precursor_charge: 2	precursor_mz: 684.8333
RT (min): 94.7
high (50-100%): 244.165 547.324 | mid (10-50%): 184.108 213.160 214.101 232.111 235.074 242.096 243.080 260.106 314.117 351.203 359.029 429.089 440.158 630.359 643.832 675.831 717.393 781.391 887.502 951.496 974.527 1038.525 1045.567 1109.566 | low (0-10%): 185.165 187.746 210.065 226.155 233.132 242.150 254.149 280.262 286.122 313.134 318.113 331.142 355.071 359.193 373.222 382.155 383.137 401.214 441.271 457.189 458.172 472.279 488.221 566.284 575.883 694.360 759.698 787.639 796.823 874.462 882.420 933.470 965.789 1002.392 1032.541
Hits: {"QMASGLSM(+15.99)PVGFK": 0.99}
Mods: oxidation on M8 | Chemical formula: C59H97N15O18S2 | Calculated mass: 1367.6577 Da | Precursor mass error: -4.2 ppm | Intensity explained: 49% | Cleavages seen: 7 of 12 | Precursor neutral mass: 1367.652 Da
Explained peaks: y3 at 351.203, y5 at 547.324, y6 at 694.360, y7 at 781.391, y9 at 951.496, y10 at 1038.525, y11 at 1109.566, b2 at 260.106, b3 at 331.142, y6-CH4SO at 630.359, y7-CH4SO at 717.393, y9-CH4SO at 887.502, y10-CH4SO at 974.527, y11-CH4SO at 1045.567, b2-H2O at 242.096, b2-NH3 at 243.080, b3-H2O at 313.134, b3-NH3 at 314.117, b5-H2O at 457.189, b5-NH3 at 458.172, a2 at 232.111, parent-H2O 2+ at 675.831, int PVG at 254.149

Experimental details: In terms of species, the sample is from Chlorobaculum tepidum TLS. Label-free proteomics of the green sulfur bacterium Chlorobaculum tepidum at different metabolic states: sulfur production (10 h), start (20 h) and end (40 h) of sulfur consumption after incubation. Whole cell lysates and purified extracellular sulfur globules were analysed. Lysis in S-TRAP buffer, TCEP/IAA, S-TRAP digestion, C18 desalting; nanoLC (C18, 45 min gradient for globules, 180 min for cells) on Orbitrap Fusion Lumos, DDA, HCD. The sample: material: whole cell lysate; time: 40 hours post incubation. Protein digestion was performed with trypsin. The data were collected using HCD fragmentation.